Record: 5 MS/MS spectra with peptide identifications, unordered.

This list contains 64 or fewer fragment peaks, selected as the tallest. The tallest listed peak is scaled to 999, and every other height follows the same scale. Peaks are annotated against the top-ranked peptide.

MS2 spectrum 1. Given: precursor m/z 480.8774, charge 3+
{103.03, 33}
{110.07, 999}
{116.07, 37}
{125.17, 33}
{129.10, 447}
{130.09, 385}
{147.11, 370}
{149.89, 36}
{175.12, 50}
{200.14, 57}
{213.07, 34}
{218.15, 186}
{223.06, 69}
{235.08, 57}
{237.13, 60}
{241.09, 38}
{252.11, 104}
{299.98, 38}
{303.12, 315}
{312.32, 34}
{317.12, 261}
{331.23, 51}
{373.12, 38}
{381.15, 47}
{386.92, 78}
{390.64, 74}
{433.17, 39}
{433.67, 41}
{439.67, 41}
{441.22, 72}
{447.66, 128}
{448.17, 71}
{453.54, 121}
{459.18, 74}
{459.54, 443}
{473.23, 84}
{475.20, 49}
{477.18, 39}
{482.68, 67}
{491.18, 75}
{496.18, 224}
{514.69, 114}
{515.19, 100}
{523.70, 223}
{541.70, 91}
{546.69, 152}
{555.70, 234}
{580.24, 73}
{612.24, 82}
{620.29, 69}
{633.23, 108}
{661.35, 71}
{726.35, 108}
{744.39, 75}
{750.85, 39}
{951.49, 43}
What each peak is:
147.11 y1
218.15 y2
331.23 y3
661.35 y6
473.23 y8++
252.11 b2
381.15 b3
496.18 b4
633.23 b5
317.12 b5++
390.64 b6++
447.66 b7++
491.18 b8++
555.70 b9++
612.24 b10++
129.10 y1-H2O
130.09 y1-NH3
200.14 y2-H2O
744.39 y7-CH4SO
441.22 y8-CH4SO++
235.08 b2-NH3
546.69 b9-H2O++
459.54 prec-CH4SO+++
475.20 prec-NH3+++
110.07 immonium H
Candidate sequences: {"HNEDHM[Oxidation]NSELAK": "very strong"}

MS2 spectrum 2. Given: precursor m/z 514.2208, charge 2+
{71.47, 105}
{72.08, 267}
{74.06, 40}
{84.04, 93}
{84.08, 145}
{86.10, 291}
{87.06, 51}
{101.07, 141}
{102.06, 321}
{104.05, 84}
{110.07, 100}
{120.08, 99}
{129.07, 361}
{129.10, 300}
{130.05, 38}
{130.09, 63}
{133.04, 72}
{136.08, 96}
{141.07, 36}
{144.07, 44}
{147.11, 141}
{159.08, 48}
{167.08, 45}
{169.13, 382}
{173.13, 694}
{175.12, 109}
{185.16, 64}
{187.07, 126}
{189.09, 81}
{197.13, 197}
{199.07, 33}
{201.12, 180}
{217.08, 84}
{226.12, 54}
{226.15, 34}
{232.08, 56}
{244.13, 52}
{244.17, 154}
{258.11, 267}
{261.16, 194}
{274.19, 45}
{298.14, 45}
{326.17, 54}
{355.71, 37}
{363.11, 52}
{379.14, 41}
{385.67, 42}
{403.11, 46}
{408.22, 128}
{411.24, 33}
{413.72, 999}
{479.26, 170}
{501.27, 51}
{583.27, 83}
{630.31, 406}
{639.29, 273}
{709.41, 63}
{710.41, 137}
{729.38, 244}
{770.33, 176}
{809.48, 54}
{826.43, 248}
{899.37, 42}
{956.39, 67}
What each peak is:
147.11 y1
261.16 y2
408.22 y3
479.26 y4
639.29 y5
770.33 y6
385.67 y6++
899.37 y7
956.39 y8
129.07 b2
258.11 b3
129.10 y1-H2O
130.09 y1-NH3
244.13 y2-NH3
101.07 a2
363.11 int(MC[Carbamidomethyl]A)
379.14 int(C[Carbamidomethyl]AF)
84.04 immonium E-H2O
84.08 immonium K-NH3
87.06 immonium N
102.06 immonium E
104.05 immonium M
120.08 immonium F
133.04 immonium C(cam)
Candidate sequences: {"AGEMC[Carbamidomethyl]AFNK": "very strong"}

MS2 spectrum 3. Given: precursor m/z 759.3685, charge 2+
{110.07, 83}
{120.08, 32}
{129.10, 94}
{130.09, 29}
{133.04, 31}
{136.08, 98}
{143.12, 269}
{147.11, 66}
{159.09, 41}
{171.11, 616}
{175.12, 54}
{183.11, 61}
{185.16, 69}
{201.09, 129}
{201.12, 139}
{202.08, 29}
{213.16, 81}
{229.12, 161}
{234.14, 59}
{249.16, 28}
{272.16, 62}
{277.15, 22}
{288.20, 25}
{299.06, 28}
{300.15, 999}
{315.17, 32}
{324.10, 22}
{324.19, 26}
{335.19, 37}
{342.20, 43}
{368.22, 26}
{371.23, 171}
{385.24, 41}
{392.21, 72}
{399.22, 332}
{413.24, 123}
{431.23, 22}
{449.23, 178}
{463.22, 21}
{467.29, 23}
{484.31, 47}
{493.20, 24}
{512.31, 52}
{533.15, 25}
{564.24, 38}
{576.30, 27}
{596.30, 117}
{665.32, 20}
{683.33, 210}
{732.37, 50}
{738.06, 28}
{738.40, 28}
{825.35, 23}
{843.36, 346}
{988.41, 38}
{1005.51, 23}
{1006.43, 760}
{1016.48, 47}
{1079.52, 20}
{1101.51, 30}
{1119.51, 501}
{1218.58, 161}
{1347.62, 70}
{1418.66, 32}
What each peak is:
147.11 y1
234.14 y2
335.19 y3
392.21 y4
449.23 y5
596.30 y6
683.33 y7
843.36 y8
1006.43 y9
1119.51 y10
1218.58 y11
1347.62 y12
1418.66 y13
171.11 b2
300.15 b3
399.22 b4
512.31 b5
129.10 y1-H2O
130.09 y1-NH3
431.23 y5-H2O
665.32 y7-H2O
825.35 y8-H2O
988.41 y9-H2O
1101.51 y10-H2O
143.12 a2
272.16 a3
371.23 a4
484.31 a5
185.16 int(VI-CO)
201.09 int(AE)
201.12 int(EV-CO)
213.16 int(VI)
229.12 int(EV)
249.16 int(IY-CO)
277.15 int(IY)
324.10 int(YC[Carbamidomethyl])
324.19 int(EVI-H2O)
342.20 int(EVI)
413.24 int(AEVI)
120.08 immonium F
133.04 immonium C(cam)
136.08 immonium Y
Candidate sequences: {"VAEVIYC[Carbamidomethyl]SFGGTSK": "very strong"}

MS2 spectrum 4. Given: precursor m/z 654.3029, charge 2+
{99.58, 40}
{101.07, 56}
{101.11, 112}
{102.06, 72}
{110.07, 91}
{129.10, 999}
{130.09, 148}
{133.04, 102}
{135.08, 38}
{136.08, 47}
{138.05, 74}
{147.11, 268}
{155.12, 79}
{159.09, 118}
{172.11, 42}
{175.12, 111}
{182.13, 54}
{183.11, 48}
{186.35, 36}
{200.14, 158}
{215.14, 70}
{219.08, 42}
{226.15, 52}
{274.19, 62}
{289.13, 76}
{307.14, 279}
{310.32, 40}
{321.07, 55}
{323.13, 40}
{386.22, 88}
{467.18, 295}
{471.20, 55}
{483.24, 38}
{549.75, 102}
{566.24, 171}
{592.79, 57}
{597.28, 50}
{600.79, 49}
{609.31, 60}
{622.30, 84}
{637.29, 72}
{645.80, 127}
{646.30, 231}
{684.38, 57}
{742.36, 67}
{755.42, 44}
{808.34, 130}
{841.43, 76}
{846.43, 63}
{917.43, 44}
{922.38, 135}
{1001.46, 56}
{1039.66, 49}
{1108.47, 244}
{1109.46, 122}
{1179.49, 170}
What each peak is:
147.11 y1
307.14 y2
467.18 y3
566.24 y4
808.34 y6
922.38 y7
1108.47 y8
1179.49 y9
200.14 b2
386.22 b3
742.36 b6
841.43 b7
1001.46 b8
129.10 y1-H2O
130.09 y1-NH3
289.13 y2-H2O
182.13 b2-H2O
183.11 b2-NH3
483.24 b4-NH3
597.28 b5-NH3
101.11 a1
321.07 int(C[Carbamidomethyl]C[Carbamidomethyl])
101.07 immonium Q
133.04 immonium C(cam)
159.09 immonium W
1109.46 y8 13C
Candidate sequences: {"KAWNNQVC[Carbamidomethyl]C[Carbamidomethyl]K": "very strong"}

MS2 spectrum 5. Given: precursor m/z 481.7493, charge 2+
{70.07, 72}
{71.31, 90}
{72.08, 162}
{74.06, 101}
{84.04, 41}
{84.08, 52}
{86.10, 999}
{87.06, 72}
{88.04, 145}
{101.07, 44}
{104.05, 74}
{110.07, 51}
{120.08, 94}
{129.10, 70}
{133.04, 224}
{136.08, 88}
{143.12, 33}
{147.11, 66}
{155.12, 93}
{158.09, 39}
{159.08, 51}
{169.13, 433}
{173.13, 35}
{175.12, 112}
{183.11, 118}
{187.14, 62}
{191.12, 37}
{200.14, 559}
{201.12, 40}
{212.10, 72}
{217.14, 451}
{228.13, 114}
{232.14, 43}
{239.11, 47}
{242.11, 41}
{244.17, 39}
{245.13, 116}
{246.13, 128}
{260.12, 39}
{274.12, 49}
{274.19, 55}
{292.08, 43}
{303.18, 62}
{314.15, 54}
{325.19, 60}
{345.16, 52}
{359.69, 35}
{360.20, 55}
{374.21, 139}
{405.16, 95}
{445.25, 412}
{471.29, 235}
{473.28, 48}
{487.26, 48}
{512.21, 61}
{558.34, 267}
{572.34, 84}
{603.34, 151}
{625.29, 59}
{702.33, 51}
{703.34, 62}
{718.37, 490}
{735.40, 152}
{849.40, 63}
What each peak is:
175.12 y1
232.14 y2
303.18 y3
374.21 y4
445.25 y5
558.34 y6
718.37 y7
359.69 y7++
849.40 y8
245.13 b2
405.16 b3
158.09 y1-NH3
217.14 a2
246.13 int(C[Carbamidomethyl]L-CO)
274.12 int(C[Carbamidomethyl]L)
292.08 int(MC[Carbamidomethyl])
345.16 int(C[Carbamidomethyl]LA)
86.10 immonium L/I
104.05 immonium M
133.04 immonium C(cam)
Candidate sequences: {"LMC[Carbamidomethyl]LAAAGR": "very strong"}

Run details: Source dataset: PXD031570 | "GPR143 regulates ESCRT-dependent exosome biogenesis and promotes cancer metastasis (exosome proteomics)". The sample was sourced from Homo sapiens. Instrument: Q Exactive.